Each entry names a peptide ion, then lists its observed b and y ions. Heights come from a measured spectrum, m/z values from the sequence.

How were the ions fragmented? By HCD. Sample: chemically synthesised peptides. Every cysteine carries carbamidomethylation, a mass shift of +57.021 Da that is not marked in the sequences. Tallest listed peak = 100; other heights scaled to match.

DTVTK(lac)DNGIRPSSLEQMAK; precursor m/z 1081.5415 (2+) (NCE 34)
1) 218.15,100 "y2+"
2) 147.11,61 "y1+"
3) 1172.59,58 "b10+"
4) 417.20,56 "b4+"
5) 349.19,56 "y3+"
6) 1685.83,53 "b15+"
7) 217.08,53 "b2+"
8) 990.49,43 "y9+"
9) 1545.77,42 "y14+"
10) 715.87,41 "y13++"
11) 1430.74,39 "y13+"
12) 316.15,39 "b3+"
13) 477.25,39 "y4+"
14) 1146.59,28 "y10+"
15) 1813.89,27 "b16+"
16) 1745.89,24 "y15+"
17) 1846.93,23 "y16+"
18) 606.29,22 "y5+"
19) 923.97,22 "y16++"
20) 1556.79,22 "b14+"
21) 1316.70,21 "y12+"
22) 973.50,20 "y17++"
23) 617.31,14 "b5+"
24) 873.45,12 "y15++"
25) 719.38,11 "y6+"
26) 1356.68,10 "b12+"
27) 1269.64,9 "b11+"

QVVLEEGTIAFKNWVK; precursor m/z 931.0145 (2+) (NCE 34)
1) 327.20,100 "b3+"
2) 440.29,34 "b4+"
3) 147.11,19 "y1+"
4) 1187.63,18 "b11+"
5) 866.99,6 "y15++"
6) 856.44,6 "b8+"
7) 228.13,5 "b2+"
8) 755.39,4 "b7+"
9) 658.37,4 "b12++"
10) 698.37,3 "b6+"

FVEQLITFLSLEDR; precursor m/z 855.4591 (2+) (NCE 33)
1) 175.12,100 "y1+"
2) 980.50,73 "y8+"
3) 1093.59,69 "y9+"
4) 247.14,28 "b2+"
5) 879.46,21 "y7+"
6) 619.30,21 "y5+"
7) 504.25,20 "b4+"
8) 1463.77,18 "y12+"
9) 732.39,16 "y6+"
10) 732.39,16 "y12++"
11) 376.19,13 "b3+"
12) 290.15,12 "y2+"
13) 1334.73,12 "y11+"
14) 419.19,11 "y3+"
15) 617.33,9 "b5+"

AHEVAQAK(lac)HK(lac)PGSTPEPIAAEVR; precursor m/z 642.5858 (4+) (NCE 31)
1) 755.44,100 "y7+"
2) 545.30,72 "y5+"
3) 378.22,54 "y7++"
4) 209.10,33 "b2+"
5) 338.15,31 "b3+"
6) 175.12,30 "y1+"
7) 658.39,30 "y6+"
8) 274.19,25 "y2+"
9) 699.86,21 "b12++"
10) 622.82,21 "b10++"
11) 1244.64,20 "b10+"
12) 474.27,16 "y4+"
13) 437.21,15 "b4+"
14) 981.54,14 "y9+"
15) 906.95,13 "b16++"
16) 907.46,13 "b8+"
17) 466.91,12 "b12+++"
18) 415.55,7 "b10+++"
19) 354.18,7 "b7++"
20) 671.35,6 "b11++"
21) 318.66,6 "b6++"
22) 1044.52,5 "b9+"
23) 403.23,4 "y3+"
24) 491.27,4 "y9++"
25) 707.35,3 "b7+"
26) 743.38,3 "b13++"
27) 554.29,3 "y15+++"
28) 636.31,3 "b6+"
29) 687.36,2 "y18+++"
30) 1485.74,2 "b13+"
31) 219.11,1 "b4++"
32) 842.43,1 "b15++"
33) 662.35,1 "y13++"
34) 1586.79,1 "b14+"
35) 202.12,1 "y3++"

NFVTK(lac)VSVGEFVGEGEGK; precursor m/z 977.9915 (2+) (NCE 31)
1) 262.12,100 "b2+"
2) 1194.56,89 "y12+"
3) 361.19,89 "b3+"
4) 576.26,71 "y6+"
5) 147.11,69 "y1+"
6) 1436.74,64 "b13+"
7) 1008.46,52 "y10+"
8) 462.23,42 "b4+"
9) 1493.75,39 "y14+"
10) 747.38,38 "y14++"
11) 1293.63,25 "y13+"
12) 822.40,21 "y8+"
13) 675.33,15 "y7+"
14) 1808.87,13 "b17+"
15) 761.42,12 "b6+"
16) 204.13,12 "y2+"
17) 390.20,11 "y4+"
18) 1107.53,9 "y11+"
19) 718.87,8 "b13++"
20) 848.45,8 "b7+"
21) 640.83,6 "b11++"
22) 951.44,3 "y9+"
23) 690.36,3 "b12++"
24) 1594.80,2 "y15+"

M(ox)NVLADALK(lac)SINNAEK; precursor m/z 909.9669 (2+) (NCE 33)
1) 361.15,100 "b3+"
2) 262.09,77 "b2+"
3) 775.39,33 "y7+"
4) 575.28,27 "y5+"
5) 1345.70,23 "y12+"
6) 975.51,21 "y8+"
7) 1274.66,18 "y11+"
8) 1458.78,17 "y13+"
9) 1159.63,13 "y10+"
10) 1088.59,13 "y9+"
11) 461.24,11 "y4+"
12) 688.36,11 "y6+"
13) 474.24,8 "b4+"
14) 347.19,6 "y3+"
15) 147.11,5 "y1+"
16) 276.16,5 "y2+"
17) 731.34,3 "b7+"
18) 545.28,3 "b5+"
19) 1557.85,3 "y14+"
20) 660.30,2 "b6+"
21) 844.42,1 "b8+"

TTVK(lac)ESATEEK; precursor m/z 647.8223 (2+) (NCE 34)
1) 993.47,100 "y8+"
2) 793.36,93 "y7+"
3) 147.11,85 "y1+"
4) 664.31,63 "y6+"
5) 1092.54,60 "y9+"
6) 203.10,53 "b2+"
7) 276.16,29 "y2+"
8) 577.28,21 "y5+"
9) 506.25,18 "y4+"
10) 497.24,13 "y8++"
11) 302.17,10 "b3+"